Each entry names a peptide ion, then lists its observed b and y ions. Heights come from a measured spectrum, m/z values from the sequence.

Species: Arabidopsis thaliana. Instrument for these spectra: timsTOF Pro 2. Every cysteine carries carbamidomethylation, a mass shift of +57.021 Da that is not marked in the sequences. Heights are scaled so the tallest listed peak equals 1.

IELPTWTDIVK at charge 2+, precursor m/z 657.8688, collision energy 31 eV
* 243.134   0.583 = b2
* 356.218   1.000 = b3
* 474.292   0.540 = y4
* 575.340   0.717 = y5
* 761.419   0.401 = y6
* 862.467   0.529 = y7
* 959.520   0.594 = y8
* 1072.604   0.337 = y9

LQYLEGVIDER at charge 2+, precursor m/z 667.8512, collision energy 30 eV
* 242.150   0.180 = b2
* 304.162   0.508 = y2
* 405.213   0.438 = b3
* 532.273   0.688 = y4
* 647.340   0.562 = b5
* 688.362   0.922 = y6
* 803.430   0.281 = b7
* 817.405   0.781 = y7
* 930.489   1.000 = y8
* 1093.552   0.688 = y9

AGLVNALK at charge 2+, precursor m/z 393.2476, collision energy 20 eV
* 331.234   0.419 = y3
* 445.277   1.000 = y4
* 544.345   0.593 = y5
* 639.382   0.749 = b7
* 657.429   0.575 = y6
* 714.451   0.802 = y7

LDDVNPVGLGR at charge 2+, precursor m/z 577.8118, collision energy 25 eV
* 229.118   0.270 = b2
* 344.145   0.582 = b3
* 402.246   0.372 = y4
* 443.214   0.525 = b4
* 501.314   0.512 = y5
* 557.257   0.809 = b5
* 598.367   1.000 = y6
* 654.309   0.405 = b6
* 712.410   0.786 = y7
* 753.378   0.488 = b7
* 811.478   0.488 = y8
* 926.505   0.549 = y9
* 1041.532   0.316 = y10

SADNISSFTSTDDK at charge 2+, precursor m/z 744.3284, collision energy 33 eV
* 388.146   0.939 = b4
* 478.214   0.550 = y4
* 501.230   0.519 = b5
* 588.262   0.756 = b6
* 666.294   0.641 = y6
* 675.294   1.000 = b7
* 813.362   0.427 = y7
* 900.395   0.344 = y8
* 987.427   0.489 = y9
* 1329.580   0.252 = y12

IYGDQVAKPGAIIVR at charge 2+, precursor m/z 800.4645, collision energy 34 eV
* 274.187   0.764 = y2
* 571.393   0.976 = y5
* 577.262   0.789 = b5
* 676.330   0.984 = b6
* 725.467   0.886 = y7
* 747.367   0.626 = b7
* 853.562   0.772 = y8
* 924.599   1.000 = y9

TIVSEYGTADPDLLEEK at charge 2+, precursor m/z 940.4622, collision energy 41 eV
* 276.155   0.617 = y2
* 314.207   1.000 = b3
* 401.239   0.661 = b4
* 518.282   0.478 = y4
* 530.282   0.835 = b5
* 693.345   0.783 = b6
* 843.446   0.478 = y7
* 922.452   0.705 = b9
* 958.473   0.461 = y8
* 1029.510   0.504 = y9
* 1037.479   0.548 = b10
* 1130.558   0.226 = y10
* 1187.579   0.792 = y11
* 1350.642   0.296 = y12
* 1566.717   0.191 = y14